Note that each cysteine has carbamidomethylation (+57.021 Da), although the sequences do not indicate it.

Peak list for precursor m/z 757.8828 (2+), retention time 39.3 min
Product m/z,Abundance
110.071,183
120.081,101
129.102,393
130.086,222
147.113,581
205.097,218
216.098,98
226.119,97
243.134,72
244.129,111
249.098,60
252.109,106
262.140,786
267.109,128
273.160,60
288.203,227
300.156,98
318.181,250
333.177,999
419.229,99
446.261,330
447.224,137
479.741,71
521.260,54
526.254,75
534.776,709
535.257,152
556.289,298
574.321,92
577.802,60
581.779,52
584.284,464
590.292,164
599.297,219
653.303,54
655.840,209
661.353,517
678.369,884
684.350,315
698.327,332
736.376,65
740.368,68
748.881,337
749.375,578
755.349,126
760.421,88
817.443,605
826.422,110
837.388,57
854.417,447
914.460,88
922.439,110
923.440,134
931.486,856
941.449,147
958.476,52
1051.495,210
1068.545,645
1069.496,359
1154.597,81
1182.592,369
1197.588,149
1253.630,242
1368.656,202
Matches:
* FGLEHNGVSQIADK, probability 99%
Formula: C66H103N19O22
Calculated monoisotopic mass: 1513.7525 Da
Precursor mass error: -1.0 ppm
Bond coverage: 13 of 13
Source protein: Formate dehydrogenase, catalytic subunit alpha FdhA (fdhA3, A0AA86AQU3)
Position in protein: 672-685
Precursor neutral mass: 1513.751 Da
Order not shown by the fragments: none
Ions assigned: 110.071 Imm-H | 120.081 Imm-F | 129.102 y1-H2O | 130.086 y1-NH3 | 147.113 y1 | 205.097 b2 | 216.098 internal-SQ | 243.134 internal-LE | 244.129 y2-H2O | 249.098 internal-EH-H2O | 252.109 internal-HN | 262.140 y2 | 267.109 internal-EH | 300.156 internal-GLE | 318.181 b3 | 333.177 y3 | 419.229 a4 | 446.261 y4 | 447.224 b4 | 526.254 b10-H2O^2 | 534.776 y10^2 | 535.257 b10^2 | 556.289 a5 | 574.321 y5 | 584.284 b5 | 590.292 y11-H2O^2 | 599.297 y11^2 | 655.840 y12^2 | 661.353 y6 | 684.350 y13^2 | 698.327 b6 | 748.881 parent-H2O^2 | 749.375 parent-NH3^2 | 755.349 b7 | 760.421 y7 | 817.443 y8 | 826.422 a8 | 837.388 b8-NH3 | 854.417 b8 | 914.460 y9-NH3 | 923.440 b9-H2O | 931.486 y9 | 941.449 b9 | 1051.495 b10-H2O | 1068.545 y10 | 1154.597 a11 | 1182.592 b11 | 1197.588 y11 | 1253.630 b12 | 1368.656 b13

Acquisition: Species in the dataset: Sulfurospirillum multivorans and Sulfurospirillum cavolei NBRC 109482. Proteomics of Sulfurospirillum multivorans and Sulfurospirillum cavolei to study fermentative hydrogen production. Cells were grown on pyruvate alone (fermentation) or pyruvate with fumarate as electron acceptor (respiration), and their proteomes were compared to identify the hydrogenase and enzymes involved in fermentation. Cells lysed by bead mill; crude extract run briefly into SDS gel, band excised, reduced, alkylated, trypsin digested, ZipTip desalted; nano-LC C18 90 min gradient, Orbitrap Fusion DDA with HCD. Sample conditions: material: cells; extract: crude extract, short SDS gel cleanup. Digestion of the proteins employed trypsin. MS2 spectra: HCD, acquired on Orbitrap Fusion.